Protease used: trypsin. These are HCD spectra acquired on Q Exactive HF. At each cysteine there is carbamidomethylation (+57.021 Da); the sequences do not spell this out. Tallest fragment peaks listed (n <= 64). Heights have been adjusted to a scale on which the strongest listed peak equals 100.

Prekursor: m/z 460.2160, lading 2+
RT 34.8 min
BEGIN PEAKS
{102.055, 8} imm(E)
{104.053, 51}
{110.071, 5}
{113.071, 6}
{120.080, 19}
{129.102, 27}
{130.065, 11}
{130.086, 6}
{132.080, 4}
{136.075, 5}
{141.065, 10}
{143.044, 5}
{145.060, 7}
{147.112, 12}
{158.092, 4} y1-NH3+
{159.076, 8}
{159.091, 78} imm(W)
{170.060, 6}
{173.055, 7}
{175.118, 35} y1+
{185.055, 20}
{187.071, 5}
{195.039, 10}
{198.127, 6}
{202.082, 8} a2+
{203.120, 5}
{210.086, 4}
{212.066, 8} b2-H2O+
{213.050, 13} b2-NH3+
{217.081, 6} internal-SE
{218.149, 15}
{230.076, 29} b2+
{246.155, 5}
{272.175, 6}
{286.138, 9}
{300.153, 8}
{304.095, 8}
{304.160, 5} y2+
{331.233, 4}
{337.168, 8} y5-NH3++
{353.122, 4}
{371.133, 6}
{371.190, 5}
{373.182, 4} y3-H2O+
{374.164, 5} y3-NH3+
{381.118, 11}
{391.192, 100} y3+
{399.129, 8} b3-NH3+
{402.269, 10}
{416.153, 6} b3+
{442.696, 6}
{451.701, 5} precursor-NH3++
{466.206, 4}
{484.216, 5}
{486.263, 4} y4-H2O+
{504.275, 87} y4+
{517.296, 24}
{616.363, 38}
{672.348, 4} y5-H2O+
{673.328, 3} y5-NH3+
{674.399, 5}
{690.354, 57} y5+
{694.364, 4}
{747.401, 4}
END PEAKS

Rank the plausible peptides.
DNWLSER
Confidence in the match: 99%

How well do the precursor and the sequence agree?
Error -2.3 ppm vs. calculated m/z 460.2170.